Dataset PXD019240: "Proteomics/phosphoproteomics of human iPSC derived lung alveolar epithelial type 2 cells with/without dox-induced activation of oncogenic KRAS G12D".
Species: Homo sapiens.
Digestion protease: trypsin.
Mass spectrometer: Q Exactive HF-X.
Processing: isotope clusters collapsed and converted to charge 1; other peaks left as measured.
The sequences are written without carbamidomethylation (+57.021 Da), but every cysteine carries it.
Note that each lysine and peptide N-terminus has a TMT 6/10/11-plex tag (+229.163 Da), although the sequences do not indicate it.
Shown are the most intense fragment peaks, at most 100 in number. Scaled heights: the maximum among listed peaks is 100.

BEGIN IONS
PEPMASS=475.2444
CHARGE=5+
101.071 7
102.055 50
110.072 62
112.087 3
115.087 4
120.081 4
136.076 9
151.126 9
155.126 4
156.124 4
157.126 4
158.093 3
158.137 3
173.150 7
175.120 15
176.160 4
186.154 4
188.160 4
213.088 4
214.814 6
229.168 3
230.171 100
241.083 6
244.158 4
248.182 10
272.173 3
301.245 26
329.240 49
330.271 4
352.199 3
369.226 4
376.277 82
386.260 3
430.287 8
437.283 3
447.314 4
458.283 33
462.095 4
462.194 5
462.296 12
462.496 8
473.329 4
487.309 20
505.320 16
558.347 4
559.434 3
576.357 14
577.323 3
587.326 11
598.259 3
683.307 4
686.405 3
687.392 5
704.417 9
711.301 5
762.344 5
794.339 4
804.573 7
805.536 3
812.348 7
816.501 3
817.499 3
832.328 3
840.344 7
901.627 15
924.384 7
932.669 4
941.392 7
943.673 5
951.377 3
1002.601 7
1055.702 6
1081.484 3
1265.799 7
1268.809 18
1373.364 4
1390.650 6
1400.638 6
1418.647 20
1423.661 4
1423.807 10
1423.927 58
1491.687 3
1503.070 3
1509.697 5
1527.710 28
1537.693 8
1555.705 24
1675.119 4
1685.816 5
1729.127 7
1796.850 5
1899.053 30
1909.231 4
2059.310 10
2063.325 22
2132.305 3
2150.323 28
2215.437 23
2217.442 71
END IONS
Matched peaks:
m/z 376.277: y1 +K
m/z 505.320: y2 +E
m/z 576.357: y3 +A
m/z 704.417: y4 +Q
m/z 817.499: y5 +L
m/z 329.240: b1 +V
m/z 458.283: b2 +E
m/z 587.326: b3 +E
m/z 1418.647: b9
m/z 1555.705: b10 +H
m/z 1796.850: b12 +LQ
m/z 487.309: y2-H2O
m/z 244.158: y2-H2O²⁺
m/z 558.347: y3-H2O
m/z 686.405: y4-H2O
m/z 687.392: y4-NH3
m/z 1400.638: b9-H2O
m/z 1537.693: b10-H2O
m/z 301.245: a1
m/z 430.287: a2
m/z 1390.650: a9
m/z 1527.710: a10
m/z 101.071: immonium Q
m/z 102.055: immonium E
m/z 110.072: immonium H
m/z 112.087: immonium R-NH3
m/z 230.171: cleaved tag
Putative IDs:
1) VEEEEERCQHLQAEK (confidence 99%)
Monoisotopic mass: 2371.1844 Da
Error: +0.5 ppm
Explained intensity: 50%
Protein: Myosin-9 (MYH9, P35579)
Position in protein: 924-938
Precursor neutral mass: 2371.186 Da
Residues the ladder does not order: E4-Q9